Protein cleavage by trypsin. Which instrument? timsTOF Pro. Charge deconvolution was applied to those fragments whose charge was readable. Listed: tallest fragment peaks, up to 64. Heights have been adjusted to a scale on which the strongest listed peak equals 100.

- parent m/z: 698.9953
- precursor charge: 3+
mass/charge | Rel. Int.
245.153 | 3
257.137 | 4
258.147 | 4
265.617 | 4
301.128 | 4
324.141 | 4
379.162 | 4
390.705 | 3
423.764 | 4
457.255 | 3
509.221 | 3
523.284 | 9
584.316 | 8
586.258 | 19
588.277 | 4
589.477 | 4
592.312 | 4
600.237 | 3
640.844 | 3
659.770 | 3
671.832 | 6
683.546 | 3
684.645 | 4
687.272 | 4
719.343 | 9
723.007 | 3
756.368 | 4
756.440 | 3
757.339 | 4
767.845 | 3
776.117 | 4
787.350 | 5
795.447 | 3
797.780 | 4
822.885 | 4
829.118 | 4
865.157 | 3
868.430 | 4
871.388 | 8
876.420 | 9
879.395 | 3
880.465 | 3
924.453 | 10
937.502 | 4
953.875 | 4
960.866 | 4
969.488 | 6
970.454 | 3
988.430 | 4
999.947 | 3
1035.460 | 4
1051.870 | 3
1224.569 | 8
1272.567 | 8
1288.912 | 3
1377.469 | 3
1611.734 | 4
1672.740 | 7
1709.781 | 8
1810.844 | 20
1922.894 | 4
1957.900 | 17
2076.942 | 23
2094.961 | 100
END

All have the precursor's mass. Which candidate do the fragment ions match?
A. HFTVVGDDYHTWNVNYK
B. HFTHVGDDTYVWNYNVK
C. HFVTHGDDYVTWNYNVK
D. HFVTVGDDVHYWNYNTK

The peptide is HFTVVGDDYHTWNVNYK (A).

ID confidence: 99%
Explained peaks:
257.137,a2
523.284,y4
584.316,b5
586.258,b10(2+)
756.368,b7
871.388,b8
924.453,y7
970.454,y16-H2O(2+)
1224.569,y9
1272.567,b11
1709.781,y14
1810.844,y15
1957.900,y16
2094.961,p